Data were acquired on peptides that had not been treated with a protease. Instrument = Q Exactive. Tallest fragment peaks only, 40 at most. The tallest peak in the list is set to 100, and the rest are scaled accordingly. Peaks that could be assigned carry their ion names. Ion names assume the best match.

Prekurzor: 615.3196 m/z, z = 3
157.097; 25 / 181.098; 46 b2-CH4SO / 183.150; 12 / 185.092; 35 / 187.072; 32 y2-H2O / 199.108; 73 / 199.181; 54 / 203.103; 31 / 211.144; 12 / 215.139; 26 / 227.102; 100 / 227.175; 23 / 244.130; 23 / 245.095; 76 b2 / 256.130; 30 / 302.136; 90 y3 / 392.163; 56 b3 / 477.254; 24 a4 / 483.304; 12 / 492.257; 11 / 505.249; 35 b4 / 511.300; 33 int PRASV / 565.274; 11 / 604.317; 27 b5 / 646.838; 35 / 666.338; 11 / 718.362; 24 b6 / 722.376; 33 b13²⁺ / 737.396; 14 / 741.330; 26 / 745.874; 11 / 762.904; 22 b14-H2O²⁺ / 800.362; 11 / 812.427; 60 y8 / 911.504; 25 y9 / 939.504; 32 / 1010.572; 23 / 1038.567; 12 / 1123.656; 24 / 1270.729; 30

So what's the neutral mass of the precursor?
1842.937 Da; that is (m/z − 1.00728) times 3.

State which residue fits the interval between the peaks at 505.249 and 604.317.
The separation is 99.068, consistent with valine (V) at residue mass 99.068.

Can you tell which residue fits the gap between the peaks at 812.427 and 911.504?
Subtraction gives 99.077, which matches the residue mass of valine (V) (99.068).

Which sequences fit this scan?
#1 PM[Oxidation]FIVNTNVPRASVPEG (0.99)

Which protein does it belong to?
Macrophage migration inhibitory factor (Mif, P34884, Mus musculus), residues 2 to 18.

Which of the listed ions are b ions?
b2, b3, b4, b5, b6 and b13.